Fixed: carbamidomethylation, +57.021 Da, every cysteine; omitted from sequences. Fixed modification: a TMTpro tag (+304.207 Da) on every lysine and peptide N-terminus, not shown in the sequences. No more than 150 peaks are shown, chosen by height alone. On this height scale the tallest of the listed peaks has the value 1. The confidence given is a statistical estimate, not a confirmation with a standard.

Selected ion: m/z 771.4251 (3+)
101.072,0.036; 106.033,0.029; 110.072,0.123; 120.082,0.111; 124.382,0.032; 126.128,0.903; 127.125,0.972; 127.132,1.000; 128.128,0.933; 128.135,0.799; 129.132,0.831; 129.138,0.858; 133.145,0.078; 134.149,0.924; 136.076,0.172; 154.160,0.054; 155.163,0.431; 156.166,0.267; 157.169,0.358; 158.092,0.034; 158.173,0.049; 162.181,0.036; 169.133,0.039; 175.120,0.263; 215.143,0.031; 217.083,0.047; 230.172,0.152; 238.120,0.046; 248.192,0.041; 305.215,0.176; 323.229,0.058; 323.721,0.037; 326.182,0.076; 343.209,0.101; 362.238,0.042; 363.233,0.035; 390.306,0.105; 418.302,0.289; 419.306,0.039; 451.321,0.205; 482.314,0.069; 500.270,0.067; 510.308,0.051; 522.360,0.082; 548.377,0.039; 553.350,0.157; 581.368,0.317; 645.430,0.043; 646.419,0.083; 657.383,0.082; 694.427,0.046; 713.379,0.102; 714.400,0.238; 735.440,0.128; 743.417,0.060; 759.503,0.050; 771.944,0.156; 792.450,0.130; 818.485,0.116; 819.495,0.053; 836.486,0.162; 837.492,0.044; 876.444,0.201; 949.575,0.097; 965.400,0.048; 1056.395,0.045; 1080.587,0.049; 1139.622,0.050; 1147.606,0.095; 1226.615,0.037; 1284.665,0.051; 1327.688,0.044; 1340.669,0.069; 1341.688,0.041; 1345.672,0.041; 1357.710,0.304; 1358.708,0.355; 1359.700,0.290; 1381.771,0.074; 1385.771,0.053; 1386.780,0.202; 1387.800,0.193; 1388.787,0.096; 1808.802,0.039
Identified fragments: 175.120 [y1], 343.209 [y3], 553.350 [y5], 713.379 [y6], 876.444 [y7], 1147.606 [y10], 418.302 [b1], 581.368 [b2], 735.440 [b4], 836.486 [b5], 949.575 [b6], 158.092 [y1-NH3], 326.182 [y3-NH3], 1345.672 [y12-H2O], 818.485 [b5-H2O], 390.306 [a1], 136.076 [imm. Y], 305.215 [whole tag], 126.128 [reporter ion], 127.125 [reporter ion], 127.132 [reporter ion], 128.128 [reporter ion], 128.135 [reporter ion], 129.132 [reporter ion], 129.138 [reporter ion], 133.145 [reporter ion], 134.149 [reporter ion], 419.306 [b1 isotope], 819.495 [b5-H2O isotope], 837.492 [b5 isotope]
Peptide: IYPGTISEGTIYCPIPAR 90%
Formula: C99[13C]7H167N23[15N]2O30S | Matched intensity: 65% | Protein: Unconventional myosin-IXa (Myo9a, Q8C170) | Residues: 20-37

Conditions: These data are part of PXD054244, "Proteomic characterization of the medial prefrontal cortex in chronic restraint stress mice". Source organism: Mus musculus. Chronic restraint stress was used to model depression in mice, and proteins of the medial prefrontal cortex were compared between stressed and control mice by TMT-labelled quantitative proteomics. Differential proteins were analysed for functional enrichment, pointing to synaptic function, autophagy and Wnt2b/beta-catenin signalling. The digestion used trypsin. Which instrument? Orbitrap Fusion Lumos.